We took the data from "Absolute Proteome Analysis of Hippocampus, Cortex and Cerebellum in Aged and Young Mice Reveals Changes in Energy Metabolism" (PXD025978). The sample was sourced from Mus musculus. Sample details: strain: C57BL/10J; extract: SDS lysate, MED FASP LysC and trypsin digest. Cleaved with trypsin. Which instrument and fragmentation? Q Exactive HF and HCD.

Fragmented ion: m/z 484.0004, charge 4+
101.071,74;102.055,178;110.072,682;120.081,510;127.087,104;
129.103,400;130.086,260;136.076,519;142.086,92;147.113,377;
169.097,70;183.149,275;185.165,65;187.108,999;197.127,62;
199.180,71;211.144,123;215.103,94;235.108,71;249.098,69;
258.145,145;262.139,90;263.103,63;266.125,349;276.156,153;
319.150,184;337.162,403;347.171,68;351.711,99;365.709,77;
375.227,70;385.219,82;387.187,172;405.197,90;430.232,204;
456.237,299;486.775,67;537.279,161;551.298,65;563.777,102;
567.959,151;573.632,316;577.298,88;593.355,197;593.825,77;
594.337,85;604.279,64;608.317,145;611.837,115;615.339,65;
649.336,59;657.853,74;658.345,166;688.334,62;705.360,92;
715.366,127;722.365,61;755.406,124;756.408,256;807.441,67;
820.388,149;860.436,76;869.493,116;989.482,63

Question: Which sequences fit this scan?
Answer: DVSVRLHHELENVEEK - 99%

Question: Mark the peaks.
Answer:
| m/z | ion |
|---|---|
| 102.055 | imm E |
| 110.072 | imm H |
| 129.103 | y1-H2O |
| 130.086 | y1-NH3 |
| 147.113 | y1 |
| 187.108 | a2 |
| 215.103 | b2 |
| 258.145 | y2-H2O |
| 276.156 | y2 |
| 387.187 | y3-H2O |
| 405.197 | y3 |
| 537.279 | b9++ |
| 563.777 | y9++ |
| 573.632 | y14+++ |
| 593.825 | b10++ |
| 649.336 | b11-H2O++ |
| 658.345 | b11++ |
| 715.366 | b12++ |
| 807.441 | b7 |
| 860.436 | y7 |
| 989.482 | y8 |

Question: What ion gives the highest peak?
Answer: The signal at m/z 187.108 is annotated a2: the first 2 residues (DV), charge 1+, minus CO.

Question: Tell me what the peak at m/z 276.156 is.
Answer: The peak at m/z 276.156 is y2: the last 2 residues (EK), charge 1+.